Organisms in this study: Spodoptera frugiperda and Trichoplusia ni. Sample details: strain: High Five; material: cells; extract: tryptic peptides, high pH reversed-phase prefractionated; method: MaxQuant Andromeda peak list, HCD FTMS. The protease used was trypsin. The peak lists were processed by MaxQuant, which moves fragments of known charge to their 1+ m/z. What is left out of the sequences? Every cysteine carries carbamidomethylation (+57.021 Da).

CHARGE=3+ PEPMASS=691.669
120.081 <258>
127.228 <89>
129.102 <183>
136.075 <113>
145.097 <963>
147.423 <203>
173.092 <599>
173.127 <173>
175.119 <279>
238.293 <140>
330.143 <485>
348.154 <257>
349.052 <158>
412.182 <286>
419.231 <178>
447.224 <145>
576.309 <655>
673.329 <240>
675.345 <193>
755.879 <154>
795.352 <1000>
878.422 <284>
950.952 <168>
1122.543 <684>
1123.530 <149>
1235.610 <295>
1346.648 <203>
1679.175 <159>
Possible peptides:
#1 TAENFFQLAQKP[Oxidation]EGEGYK (0.35)
Neutral mass: 2071.985 Da
Fragment matches: 795.352 = y7; 1122.543 = y10; 755.879 = y13 2+; 950.952 = y16 2+; 173.092 = b2; 129.102 = y1-H2O; 1346.648 = y12-NH3; 145.097 = a2; 120.081 = imm. F; 136.075 = imm. Y